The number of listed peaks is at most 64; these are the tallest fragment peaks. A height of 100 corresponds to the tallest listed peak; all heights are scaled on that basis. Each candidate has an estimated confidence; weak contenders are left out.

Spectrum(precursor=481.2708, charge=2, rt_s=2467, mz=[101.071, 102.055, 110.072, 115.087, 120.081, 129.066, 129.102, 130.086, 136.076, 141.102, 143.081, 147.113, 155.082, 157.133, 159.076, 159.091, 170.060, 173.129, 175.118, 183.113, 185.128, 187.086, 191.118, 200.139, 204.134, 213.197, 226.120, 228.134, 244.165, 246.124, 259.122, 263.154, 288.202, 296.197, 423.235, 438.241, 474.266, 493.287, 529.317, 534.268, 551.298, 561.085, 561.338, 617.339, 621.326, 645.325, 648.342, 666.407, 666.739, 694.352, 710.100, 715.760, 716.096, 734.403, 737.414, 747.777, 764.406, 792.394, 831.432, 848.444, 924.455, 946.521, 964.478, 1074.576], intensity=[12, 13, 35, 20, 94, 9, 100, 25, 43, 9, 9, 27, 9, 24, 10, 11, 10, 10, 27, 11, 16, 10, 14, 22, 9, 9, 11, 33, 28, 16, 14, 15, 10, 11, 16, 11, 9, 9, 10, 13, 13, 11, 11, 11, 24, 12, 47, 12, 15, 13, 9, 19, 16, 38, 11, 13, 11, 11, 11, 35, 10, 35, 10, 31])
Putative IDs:
1) INIEFTPK 0.99
Modified residues: none | Chemical formula: C45H72N10O13 | Precursor error: -1.0 ppm | Share of listed intensity explained: 38% | Bond coverage: 6 of 7 | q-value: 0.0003 | Protein match: Domain of unknown function at the cortex 1 domain-containing protein (CAALFM_CR03710CA, A0A1D8PSK8) | Position in protein: 102-109 | Order taken from the database: E4-F5
Peak labels:
  147.113 y1
  244.165 y2
  621.326 y5
  734.403 y6
  848.444 y7
  228.134 b2
  617.339 b5
  129.102 y1-H2O
  130.086 y1-NH3
  474.266 y4-H2O
  831.432 y7-NH3
  200.139 a2
  102.055 Imm-E
  120.081 Imm-F

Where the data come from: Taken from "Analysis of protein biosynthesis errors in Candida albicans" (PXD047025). Sample species: Candida albicans. Experimental condition: strain: T0; genotype: wild type; material: cells; medium: YPD; time: exponential phase (OD 1.0-1.5). Peptides were produced with trypsin as the protease. Tandem mass spectra were obtained on Q Exactive.